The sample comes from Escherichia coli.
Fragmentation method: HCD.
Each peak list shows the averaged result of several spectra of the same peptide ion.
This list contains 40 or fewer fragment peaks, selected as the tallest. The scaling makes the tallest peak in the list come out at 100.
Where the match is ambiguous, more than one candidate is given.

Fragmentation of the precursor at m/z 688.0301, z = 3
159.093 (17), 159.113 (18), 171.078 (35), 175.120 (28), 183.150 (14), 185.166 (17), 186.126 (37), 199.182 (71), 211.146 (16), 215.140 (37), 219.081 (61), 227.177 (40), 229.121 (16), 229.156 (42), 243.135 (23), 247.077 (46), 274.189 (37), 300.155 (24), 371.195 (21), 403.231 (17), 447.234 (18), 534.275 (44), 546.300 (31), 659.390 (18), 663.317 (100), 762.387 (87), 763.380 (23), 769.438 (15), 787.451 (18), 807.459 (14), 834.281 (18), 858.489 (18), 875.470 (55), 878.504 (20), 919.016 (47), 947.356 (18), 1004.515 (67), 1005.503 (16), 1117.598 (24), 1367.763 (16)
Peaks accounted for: {"y1 +R": 175.120, "y4 +NTG": 447.234, "y5 +V": 546.300, "y6 +L": 659.390, "y7 +Q": 787.451, "y8 +A": 858.489, "y7-H2O": 769.438, "immonium W": 159.093}
Interpretation: WLYVLWDEVAQLVNTGR [fairly high]
Modifications: none
Molecular formula: C97H144N24O26
Calculated monoisotopic mass: 2061.0684 Da
Share of listed intensity explained: 13%
Cleavages seen: 6 of 16
Taxon: Escherichia coli